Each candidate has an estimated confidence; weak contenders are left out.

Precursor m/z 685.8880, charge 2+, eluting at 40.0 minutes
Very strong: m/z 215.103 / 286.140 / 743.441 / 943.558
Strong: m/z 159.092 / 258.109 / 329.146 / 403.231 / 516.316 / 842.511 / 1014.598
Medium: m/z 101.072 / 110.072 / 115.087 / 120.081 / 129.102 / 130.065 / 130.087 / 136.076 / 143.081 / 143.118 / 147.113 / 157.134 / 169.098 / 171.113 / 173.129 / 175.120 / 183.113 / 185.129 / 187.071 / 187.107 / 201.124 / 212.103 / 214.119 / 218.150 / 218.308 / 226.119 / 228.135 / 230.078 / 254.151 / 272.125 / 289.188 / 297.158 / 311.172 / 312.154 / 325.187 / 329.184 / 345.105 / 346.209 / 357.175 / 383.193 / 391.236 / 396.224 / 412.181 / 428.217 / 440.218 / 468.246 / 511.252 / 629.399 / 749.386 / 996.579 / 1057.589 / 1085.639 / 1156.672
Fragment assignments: 115.087 (AA-28 internal), 129.102 (y1-18), 130.087 (y1-17), 143.081 (AA internal), 143.118 (GL-28 internal), 147.113 (y1), 171.113 (GL internal), 187.071 (DA internal), 187.107 (a2), 201.124 (y2-17), 214.119 (AAA internal), 215.103 (b2), 218.150 (y2), 228.135 (GGL internal), 258.109 (DAA internal), 286.140 (b3), 289.188 (y3), 329.146 (DAAA internal), 329.184 (y4-17), 346.209 (y4), 357.175 (b4), 403.231 (y5), 428.217 (b5), 511.252 (b6-18), 516.316 (y6), 629.399 (y7), 743.441 (y9), 842.511 (y10), 943.558 (y11), 996.579 (y12-18), 1014.598 (y12), 1085.639 (y13), 1156.672 (y14)
Rank 1: VDAAATVGGLLGGAAK
Conf.: 0.99
Modifications: none | Calculated mass: 1369.7565 Da | Matched intensity: 71% | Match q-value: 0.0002

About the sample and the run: The protease used was trypsin. Acquisition instrument: Q Exactive.